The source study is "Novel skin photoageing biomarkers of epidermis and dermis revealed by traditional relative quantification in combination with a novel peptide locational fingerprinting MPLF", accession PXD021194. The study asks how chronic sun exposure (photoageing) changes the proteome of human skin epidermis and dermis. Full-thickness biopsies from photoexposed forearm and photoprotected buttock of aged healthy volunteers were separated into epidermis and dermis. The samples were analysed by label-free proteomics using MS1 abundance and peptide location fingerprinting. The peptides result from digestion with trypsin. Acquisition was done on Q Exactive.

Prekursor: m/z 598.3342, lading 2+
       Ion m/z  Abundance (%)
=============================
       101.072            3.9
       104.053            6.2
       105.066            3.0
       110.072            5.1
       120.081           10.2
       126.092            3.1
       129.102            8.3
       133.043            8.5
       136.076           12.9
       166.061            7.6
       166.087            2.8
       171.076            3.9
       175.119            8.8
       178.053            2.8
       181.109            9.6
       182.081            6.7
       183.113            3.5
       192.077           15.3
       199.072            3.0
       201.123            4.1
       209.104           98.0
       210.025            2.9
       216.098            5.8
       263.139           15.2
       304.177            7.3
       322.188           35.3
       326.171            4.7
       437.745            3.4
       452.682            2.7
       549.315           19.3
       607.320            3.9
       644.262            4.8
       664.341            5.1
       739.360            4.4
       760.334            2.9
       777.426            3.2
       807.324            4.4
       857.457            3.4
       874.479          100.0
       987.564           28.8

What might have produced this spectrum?
AHLPLDINFR
Chance of being right: 99%

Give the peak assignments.
| m/z | ion |
|---|---|
| 110.072 | imm. H |
| 120.081 | imm. F |
| 175.119 | y1 |
| 181.109 | a2 |
| 209.104 | b2 |
| 304.177 | b3-H2O |
| 322.188 | b3 |
| 326.171 | internal PLD |
| 437.745 | b8++ |
| 549.315 | y4 |
| 664.341 | y5 |
| 777.426 | y6 |
| 857.457 | b8-NH3 |
| 874.479 | b8 |
| 987.564 | y8 |

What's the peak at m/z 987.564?
The m/z 987.564 peak is y8, meaning the last 8 residues (LPLDINFR), charge 1+.

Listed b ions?
b2, b3 and b8.